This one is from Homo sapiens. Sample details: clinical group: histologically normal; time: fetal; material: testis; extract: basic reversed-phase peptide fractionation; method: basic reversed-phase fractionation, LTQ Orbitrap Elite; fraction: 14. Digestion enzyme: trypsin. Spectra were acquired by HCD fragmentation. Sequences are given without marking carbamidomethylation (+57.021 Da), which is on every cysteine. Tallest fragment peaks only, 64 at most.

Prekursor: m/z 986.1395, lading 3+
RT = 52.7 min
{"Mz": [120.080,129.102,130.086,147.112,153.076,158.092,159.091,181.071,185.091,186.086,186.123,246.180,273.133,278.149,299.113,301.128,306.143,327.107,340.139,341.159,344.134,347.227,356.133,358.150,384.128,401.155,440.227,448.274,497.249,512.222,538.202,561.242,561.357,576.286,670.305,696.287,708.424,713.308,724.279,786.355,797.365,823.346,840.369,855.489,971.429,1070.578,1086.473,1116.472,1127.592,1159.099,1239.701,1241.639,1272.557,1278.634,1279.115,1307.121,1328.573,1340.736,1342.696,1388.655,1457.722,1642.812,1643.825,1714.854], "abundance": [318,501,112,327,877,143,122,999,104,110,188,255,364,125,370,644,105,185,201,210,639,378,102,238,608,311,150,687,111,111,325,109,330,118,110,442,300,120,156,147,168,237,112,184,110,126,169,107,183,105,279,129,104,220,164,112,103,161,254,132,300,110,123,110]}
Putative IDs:
* [Carbamyl]-HYGPGWVSMANAGKDTNGSQFFITTVK: 99%
PTMs: carbamylation on the N-terminus; Molecular formula: C132H194N36O40S; Monoisotopic mass: 2955.3974 Da; Error: -0.2 ppm; Share of listed intensity explained: 58%; Backbone bonds with an ion: 17 of 26; Source protein: Peptidyl-prolyl cis-trans isomerase B (PPIB, P23284); Position in protein: 132-158
Ions assigned: 120.080 imm F, 129.102 y1-H2O, 130.086 y1-NH3, 147.112 y1, 153.076 a1, 158.092 int(AN-CO), 159.091 imm W, 181.071 b1, 186.086 int(AN), 186.123 int(GK), 246.180 y2, 341.159 int(PGW), 344.134 b2, 347.227 y3, 401.155 b3, 440.227 int(PGWV), 448.274 y4, 561.357 y5, 708.424 y6, 840.369 b7, 855.489 y7, 1070.578 y9, 1116.472 b21-NH3²⁺, 1127.592 y10, 1241.639 y11, 1278.634 y24²⁺, 1307.121 y25²⁺, 1342.696 y12, 1388.655 y26²⁺, 1457.722 y13, 1642.812 y15, 1643.825 y15 iso1